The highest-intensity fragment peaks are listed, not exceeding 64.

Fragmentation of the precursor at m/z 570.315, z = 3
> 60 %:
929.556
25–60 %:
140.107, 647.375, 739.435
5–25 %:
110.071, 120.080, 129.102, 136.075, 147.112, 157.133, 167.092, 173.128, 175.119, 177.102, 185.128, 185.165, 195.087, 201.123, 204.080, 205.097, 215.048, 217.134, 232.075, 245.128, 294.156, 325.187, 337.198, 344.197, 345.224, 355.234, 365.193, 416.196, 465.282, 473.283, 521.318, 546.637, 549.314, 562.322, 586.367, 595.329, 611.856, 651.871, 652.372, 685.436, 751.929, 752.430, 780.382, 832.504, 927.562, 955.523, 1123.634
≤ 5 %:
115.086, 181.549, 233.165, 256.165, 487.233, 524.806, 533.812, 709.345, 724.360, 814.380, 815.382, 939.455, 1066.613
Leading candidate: AC[Carbamidomethyl]K[Propionyl]AVGHPFVIQLGR
Confidence: probable
Close rivals: none found
Bonds covered: 13 of 14
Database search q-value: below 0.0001
Protein match: Exportin-1 (XPO1, O14980)
Residues: 698-712
Organism: Homo sapiens
Residues whose order the peaks leave open: L13-G14
Peaks accounted for: 929.556 = y8, 739.435 = y13++, 647.375 = y12++, 685.436 = y6, 465.282 = y8++, 586.367 = y5, 120.080 = imm F, 546.637 = y14+++, 416.196 = b3, 232.075 = b2, 832.504 = y7, 110.071 = imm H, 365.193 = int AVGH, 611.856 = y11++, 473.283 = y4, 195.087 = int GH, 204.080 = a2, 175.119 = y1, 245.128 = int PF, 217.134 = int PF-CO, 1123.634 = y10, 562.322 = y10++, 294.156 = int VGH, 167.092 = int GH-CO, 355.234 = int K[Propionyl]AV, 345.224 = y3, 344.197 = int PFV, 780.382 = b7, 256.165 = int K[Propionyl]A, 487.233 = b4, 533.812 = y9++, 1066.613 = y9

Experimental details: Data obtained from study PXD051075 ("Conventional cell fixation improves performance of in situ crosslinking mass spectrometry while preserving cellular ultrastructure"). Species listed for the study: Escherichia coli and Homo sapiens. Recorded for this sample: strain: A549; material: cells; treatment: 4% formaldehyde fixation; dose: 1 mM labeling reagent; time: 30 min labeling; medium: Ham's F-12K with 10% FBS. Digestion protease: trypsin. The instrument was Orbitrap Eclipse, and the fragmentation method was HCD.